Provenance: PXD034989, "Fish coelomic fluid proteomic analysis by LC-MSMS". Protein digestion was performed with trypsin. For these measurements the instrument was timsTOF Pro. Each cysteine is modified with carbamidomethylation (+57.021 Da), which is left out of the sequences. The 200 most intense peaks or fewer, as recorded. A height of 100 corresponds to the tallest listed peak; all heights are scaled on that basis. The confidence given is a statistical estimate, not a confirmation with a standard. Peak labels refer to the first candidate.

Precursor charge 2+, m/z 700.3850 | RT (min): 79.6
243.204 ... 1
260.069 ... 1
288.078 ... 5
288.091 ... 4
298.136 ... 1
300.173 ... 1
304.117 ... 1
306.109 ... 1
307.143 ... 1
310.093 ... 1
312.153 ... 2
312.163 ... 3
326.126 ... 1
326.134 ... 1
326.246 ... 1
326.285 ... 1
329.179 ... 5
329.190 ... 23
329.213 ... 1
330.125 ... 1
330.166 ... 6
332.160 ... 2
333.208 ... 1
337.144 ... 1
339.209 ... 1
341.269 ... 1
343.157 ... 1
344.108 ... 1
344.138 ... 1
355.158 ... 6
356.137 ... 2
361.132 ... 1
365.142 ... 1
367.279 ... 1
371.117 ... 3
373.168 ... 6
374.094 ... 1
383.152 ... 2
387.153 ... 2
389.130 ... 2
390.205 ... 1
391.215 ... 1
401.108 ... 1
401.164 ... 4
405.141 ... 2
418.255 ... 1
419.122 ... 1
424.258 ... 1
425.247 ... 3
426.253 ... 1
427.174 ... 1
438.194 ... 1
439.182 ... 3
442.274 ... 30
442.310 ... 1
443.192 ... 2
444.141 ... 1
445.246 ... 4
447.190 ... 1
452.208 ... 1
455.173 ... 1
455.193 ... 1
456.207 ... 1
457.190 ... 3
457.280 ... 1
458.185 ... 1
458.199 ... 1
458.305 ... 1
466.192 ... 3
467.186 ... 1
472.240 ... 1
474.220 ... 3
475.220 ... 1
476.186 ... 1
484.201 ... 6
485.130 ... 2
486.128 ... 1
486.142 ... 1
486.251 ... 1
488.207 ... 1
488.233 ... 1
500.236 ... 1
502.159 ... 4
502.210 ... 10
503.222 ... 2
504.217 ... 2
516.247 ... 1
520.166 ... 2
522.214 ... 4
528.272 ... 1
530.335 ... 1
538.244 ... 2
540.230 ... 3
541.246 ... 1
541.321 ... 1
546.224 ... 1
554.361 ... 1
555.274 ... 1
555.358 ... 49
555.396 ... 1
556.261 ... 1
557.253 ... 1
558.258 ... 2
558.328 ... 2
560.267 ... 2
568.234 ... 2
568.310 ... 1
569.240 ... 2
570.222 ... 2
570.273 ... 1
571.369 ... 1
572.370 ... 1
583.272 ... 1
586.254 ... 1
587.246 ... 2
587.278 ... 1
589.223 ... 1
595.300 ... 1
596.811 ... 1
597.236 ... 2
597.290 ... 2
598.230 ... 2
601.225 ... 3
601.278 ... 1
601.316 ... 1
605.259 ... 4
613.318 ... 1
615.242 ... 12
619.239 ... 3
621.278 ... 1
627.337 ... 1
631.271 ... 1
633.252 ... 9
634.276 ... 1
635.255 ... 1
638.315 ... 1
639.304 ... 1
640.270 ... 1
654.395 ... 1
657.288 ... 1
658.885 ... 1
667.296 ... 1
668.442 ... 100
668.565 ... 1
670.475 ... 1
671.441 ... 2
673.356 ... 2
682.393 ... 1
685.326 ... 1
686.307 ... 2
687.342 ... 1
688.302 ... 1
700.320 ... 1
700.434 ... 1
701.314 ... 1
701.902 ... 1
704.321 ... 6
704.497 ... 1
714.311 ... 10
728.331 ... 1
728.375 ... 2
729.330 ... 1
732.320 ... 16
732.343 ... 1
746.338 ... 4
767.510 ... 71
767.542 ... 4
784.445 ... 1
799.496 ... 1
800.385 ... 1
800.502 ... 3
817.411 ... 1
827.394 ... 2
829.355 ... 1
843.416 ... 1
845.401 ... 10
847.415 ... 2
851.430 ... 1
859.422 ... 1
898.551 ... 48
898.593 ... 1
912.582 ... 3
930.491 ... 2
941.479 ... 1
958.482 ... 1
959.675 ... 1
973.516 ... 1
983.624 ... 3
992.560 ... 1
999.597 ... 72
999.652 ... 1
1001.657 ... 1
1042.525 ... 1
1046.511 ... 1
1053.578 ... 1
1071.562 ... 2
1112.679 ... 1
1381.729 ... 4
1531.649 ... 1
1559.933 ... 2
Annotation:
329.190 → y3
442.274 → y4
555.358 → y5
668.442 → y6
767.510 → y7
898.551 → y8
999.597 → y9
1112.679 → y10
288.078 → b3
401.164 → b4
502.210 → b5
633.252 → b6
732.320 → b7
845.401 → b8
958.482 → b9
1071.562 → b10
312.163 → y3-NH3
425.247 → y4-NH3
383.152 → b4-H2O
484.201 → b5-H2O
615.242 → b6-H2O
714.311 → b7-H2O
827.394 → b8-H2O
373.168 → a4
605.259 → a6
704.321 → a7
817.411 → a8
930.491 → a9
312.153 → int DIT-H2O
330.166 → int DIT
332.160 → int TMV
445.246 → int ITMV
457.280 → int MVII
426.253 → y4-NH3 iso1
Assignment: GDDITMVIILPGR - 99%
Calculated mass: 1398.7541 Da; Intensity explained: 70%; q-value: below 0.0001; Protein match: Antithrombin-III (serpinc1, A0A8D0D527); Position in protein: 292-304; Neutral mass: 1398.755 Da; Order taken from the database: G1-D3, P11-R13